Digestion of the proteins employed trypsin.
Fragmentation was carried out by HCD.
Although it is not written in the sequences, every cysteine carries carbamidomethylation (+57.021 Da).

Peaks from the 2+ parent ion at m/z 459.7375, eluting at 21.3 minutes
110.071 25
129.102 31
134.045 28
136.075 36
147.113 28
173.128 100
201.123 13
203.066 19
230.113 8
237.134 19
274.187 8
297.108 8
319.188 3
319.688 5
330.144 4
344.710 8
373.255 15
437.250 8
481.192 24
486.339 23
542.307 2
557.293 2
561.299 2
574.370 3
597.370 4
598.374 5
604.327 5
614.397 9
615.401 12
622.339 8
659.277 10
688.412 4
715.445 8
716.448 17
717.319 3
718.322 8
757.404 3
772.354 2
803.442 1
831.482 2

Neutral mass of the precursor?
917.460 Da, found by subtracting 1.00728 from the m/z and multiplying the difference by 2.

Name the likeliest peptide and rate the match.
DDNKWIK (99%)

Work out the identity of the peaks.
129.102 = y1-H2O+; 147.113 = y1+; 203.066 = a2+; 330.144 = b5++; 344.710 = y5++; 574.370 = y4+; 659.277 = b5+; 688.412 = y5+; 772.354 = b6+; 803.442 = y6+

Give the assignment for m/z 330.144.
The peak at m/z 330.144 is assigned to b5++, which represents the first 5 residues (DDNKW), charge 2+.

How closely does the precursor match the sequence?
Since the calculated m/z is 459.7376, the error works out to -0.3 ppm.

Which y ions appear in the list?
y1, y4, y5 and y6.

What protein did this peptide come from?
Activating signal cointegrator 1 complex subunit 3 (ASCC3, Q8N3C0), residues 2067 to 2073.